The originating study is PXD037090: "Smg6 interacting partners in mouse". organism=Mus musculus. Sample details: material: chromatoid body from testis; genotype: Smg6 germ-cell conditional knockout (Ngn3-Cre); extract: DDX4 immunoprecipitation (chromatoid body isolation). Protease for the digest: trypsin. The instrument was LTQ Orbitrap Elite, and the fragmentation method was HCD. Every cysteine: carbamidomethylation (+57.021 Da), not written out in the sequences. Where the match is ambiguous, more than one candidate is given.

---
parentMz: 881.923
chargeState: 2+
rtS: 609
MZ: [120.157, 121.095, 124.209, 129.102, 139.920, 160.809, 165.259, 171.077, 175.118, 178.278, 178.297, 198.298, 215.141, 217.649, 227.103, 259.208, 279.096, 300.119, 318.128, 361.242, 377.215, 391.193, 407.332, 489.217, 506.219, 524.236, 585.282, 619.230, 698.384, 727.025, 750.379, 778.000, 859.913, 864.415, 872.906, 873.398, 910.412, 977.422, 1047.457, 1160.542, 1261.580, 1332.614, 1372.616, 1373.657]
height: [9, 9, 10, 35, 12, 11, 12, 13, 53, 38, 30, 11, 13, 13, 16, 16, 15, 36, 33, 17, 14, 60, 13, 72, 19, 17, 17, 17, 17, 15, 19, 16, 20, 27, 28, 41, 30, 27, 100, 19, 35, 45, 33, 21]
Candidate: STEIATIHCSAQTTSR 99%
Modified residues: only the fixed ones | Formula: C70H119N23O28S | Monoisotopic mass: 1761.8316 Da | Matched intensity: 45% | Backbone bonds with an ion: 8 of 15 | Protein: Cytoplasmic dynein 2 heavy chain 1 (Dync2h1, Q45VK7) | Position in protein: 2310-2325
Peak labels: {"y1 +R": 175.118, "y7": 750.379, "y8 +C": 910.412, "y9 +H": 1047.457, "y9^2": 524.236, "y10 +I": 1160.542, "y11 +T": 1261.580, "y12 +A": 1332.614, "b3 +STE": 318.128, "b2-H2O": 171.077, "b3-H2O": 300.119, "b6-H2O": 585.282, "b7-H2O": 698.384, "parent-H2O^2": 872.906, "parent-NH3^2": 873.398}